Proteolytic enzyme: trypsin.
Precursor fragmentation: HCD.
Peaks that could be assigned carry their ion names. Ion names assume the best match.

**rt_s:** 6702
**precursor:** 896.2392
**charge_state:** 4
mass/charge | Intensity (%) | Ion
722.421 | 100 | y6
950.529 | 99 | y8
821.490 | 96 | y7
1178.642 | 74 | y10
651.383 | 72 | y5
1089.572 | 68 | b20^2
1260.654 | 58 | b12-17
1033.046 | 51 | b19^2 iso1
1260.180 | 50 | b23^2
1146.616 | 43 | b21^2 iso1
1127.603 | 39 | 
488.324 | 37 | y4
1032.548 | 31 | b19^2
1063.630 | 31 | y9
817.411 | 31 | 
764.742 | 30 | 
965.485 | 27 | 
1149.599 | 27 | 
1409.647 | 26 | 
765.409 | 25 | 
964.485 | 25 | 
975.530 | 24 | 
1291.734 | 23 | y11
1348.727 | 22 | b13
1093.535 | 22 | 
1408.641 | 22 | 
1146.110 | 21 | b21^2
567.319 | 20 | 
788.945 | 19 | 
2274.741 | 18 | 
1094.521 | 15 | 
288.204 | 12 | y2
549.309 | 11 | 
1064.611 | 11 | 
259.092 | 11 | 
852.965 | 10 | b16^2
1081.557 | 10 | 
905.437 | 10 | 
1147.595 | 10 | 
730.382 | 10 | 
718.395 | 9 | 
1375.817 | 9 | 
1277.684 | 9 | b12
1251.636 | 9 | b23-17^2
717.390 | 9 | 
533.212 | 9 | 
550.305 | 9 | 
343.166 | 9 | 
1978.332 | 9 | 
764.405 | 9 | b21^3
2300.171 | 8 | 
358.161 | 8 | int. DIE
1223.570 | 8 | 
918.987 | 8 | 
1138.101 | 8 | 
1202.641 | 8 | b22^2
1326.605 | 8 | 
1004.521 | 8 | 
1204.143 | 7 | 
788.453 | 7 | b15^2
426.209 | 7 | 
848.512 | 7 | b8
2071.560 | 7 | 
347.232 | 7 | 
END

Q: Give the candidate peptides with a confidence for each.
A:
1) KPPLLNNADSVQAKVEMLDNLLDIEVAYSLLR: 99%

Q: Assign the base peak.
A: Identity of m/z 722.421: y6 - the last 6 residues (AYSLLR), charge 1+.

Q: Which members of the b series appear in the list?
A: b8, b12, b13, b15, b16, b19, b20, b21, b22 and b23.